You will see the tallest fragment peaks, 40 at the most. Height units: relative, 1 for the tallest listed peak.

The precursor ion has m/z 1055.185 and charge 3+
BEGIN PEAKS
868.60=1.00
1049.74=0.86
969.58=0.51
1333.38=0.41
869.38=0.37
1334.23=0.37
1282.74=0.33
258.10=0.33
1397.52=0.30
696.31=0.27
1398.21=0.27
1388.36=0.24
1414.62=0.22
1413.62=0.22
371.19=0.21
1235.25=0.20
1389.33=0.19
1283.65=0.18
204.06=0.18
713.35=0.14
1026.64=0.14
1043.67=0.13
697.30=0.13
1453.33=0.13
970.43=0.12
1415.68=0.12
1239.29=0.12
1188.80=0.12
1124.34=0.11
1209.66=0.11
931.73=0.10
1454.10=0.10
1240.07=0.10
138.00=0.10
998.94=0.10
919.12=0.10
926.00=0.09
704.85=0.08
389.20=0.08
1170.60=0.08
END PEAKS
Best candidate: TGVIQTSTEQSFSKEDQKGQEHTIDELK - 0.90
PTMs: none | Theoretical neutral mass: 3162.5317 Da | Backbone bonds with an ion: 10 of 27 | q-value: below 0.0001 | Source protein: Microtubule-associated protein 2 (Map2, P20357) | Taxon: Mus musculus | Residues the ladder does not order: T1-V3, Q10-D16, Q17-G19, Q20-D25, E26-K28
Fragment annotation:
  969.58 y25+++
  1333.38 y23++
  1282.74 y22++
  258.10 b3+
  1397.52 y24++
  1388.36 b25++ or y24-H2O++
  371.19 b4+
  713.35 y12++
  1026.64 b19++
  1239.29 y21++
  1188.80 y20++
  1124.34 y19++
  926.00 b25+++ or y24-H2O+++
  389.20 y3+

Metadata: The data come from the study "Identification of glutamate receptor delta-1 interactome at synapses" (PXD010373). Sample species: Mus musculus. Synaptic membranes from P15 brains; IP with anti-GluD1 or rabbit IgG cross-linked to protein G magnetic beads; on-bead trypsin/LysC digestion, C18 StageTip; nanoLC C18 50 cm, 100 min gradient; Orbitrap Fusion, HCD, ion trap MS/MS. Digestion of the proteins employed trypsin. MS2 spectra: HCD, acquired on Orbitrap Fusion Lumos. Expect fragment mass errors of up to 0.5 m/z.